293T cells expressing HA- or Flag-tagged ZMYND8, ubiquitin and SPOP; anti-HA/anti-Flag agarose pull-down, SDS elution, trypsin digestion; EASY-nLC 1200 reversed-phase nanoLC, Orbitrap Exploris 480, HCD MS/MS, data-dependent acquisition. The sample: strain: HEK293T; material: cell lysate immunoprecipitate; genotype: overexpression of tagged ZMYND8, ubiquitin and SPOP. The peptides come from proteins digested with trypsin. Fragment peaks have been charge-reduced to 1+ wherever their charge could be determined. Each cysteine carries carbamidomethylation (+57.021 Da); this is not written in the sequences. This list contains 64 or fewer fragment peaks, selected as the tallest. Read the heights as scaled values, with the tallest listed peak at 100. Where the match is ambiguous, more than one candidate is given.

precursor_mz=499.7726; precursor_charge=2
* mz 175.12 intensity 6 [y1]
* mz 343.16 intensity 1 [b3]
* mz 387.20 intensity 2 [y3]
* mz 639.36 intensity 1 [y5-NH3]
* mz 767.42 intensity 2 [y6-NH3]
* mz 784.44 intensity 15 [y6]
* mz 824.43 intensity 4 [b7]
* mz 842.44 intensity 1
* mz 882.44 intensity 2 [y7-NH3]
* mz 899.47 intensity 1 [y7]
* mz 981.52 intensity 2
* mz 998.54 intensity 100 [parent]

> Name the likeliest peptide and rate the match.
VDQIRPDR
Probability correct: 99%

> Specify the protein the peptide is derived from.
Probable ATP-dependent RNA helicase DDX5 (DDX5, P17844), residues 266 to 273; number of other genes with the same peptide: 1.

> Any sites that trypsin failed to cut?
None present.

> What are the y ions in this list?
y1, y3, y6 and y7.